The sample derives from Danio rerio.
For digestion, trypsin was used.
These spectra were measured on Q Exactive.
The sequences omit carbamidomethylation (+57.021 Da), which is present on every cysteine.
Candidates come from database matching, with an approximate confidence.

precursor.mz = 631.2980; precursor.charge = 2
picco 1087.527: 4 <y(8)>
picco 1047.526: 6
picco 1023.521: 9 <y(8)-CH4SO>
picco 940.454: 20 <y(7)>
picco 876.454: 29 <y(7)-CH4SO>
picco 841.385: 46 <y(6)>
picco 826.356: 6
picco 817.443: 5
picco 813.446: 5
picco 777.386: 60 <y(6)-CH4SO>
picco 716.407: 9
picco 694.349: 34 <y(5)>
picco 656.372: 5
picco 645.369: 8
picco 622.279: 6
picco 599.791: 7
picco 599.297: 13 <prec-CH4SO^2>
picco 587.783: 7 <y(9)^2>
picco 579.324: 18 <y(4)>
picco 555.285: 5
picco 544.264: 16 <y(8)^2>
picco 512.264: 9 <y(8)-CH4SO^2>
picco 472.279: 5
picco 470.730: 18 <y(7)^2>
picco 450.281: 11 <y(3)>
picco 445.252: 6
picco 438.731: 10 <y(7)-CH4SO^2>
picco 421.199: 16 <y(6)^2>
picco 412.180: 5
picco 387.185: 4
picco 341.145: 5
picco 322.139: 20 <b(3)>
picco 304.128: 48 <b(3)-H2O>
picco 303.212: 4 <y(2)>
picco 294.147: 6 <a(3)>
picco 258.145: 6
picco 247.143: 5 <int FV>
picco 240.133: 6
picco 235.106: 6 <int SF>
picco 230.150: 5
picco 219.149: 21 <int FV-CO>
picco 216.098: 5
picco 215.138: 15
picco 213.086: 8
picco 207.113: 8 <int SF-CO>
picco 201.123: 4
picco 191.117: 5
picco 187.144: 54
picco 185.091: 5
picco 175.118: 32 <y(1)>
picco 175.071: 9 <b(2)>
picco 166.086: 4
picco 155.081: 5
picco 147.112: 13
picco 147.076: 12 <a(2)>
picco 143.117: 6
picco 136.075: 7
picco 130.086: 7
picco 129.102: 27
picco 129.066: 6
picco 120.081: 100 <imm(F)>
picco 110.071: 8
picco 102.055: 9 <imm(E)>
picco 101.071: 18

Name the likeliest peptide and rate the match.
  SSFVM[Oxidation]DEFKR | 99%

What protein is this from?
Elongation factor 1-gamma (eef1g, Q6PE25), residues 291 to 300.

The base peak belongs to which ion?
The ion imm(F) gives the peak at m/z 120.081; it corresponds to the immonium ion of phenylalanine.

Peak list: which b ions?
b2 and b3.